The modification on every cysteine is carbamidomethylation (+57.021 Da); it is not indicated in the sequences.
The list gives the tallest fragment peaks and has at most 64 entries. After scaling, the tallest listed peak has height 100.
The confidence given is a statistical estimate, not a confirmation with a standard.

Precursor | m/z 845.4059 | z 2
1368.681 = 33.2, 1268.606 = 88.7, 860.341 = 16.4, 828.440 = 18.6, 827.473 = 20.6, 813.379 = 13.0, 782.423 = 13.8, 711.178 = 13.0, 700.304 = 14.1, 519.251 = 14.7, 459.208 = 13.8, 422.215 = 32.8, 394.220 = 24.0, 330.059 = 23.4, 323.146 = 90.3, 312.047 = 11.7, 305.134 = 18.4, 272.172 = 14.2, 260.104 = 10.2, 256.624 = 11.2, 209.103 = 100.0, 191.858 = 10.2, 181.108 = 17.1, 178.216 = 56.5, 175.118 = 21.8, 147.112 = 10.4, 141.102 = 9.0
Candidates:
* AHNVPVLVCCETYK [probable, 90%]
PTMs: only the fixed ones
Calculated mass: 1688.8014 Da
Precursor error: -2.5 ppm
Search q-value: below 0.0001
Protein match: Translation initiation factor eIF2B subunit delta (EIF2B4, Q9UI10)
Taxon: Homo sapiens
Neutral mass: 1688.797 Da
Assigned peaks: 147.112 is y(1), 181.108 is a(2), 209.103 is b(2), 305.134 is b(3)-H2O, 323.146 is b(3), 394.220 is a(4), 422.215 is b(4), 700.304 is y(5), 860.341 is y(6), 1268.606 is y(10)

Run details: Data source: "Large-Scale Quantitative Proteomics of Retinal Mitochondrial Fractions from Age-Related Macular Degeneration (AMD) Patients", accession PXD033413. Source organism: Homo sapiens. Recorded for this sample: material: retinal pigment epithelium, organelle-enriched fraction; clinical group: early AMD (Minnesota Grading System stage 2). Protease used: trypsin. Instrument = Orbitrap Fusion Lumos.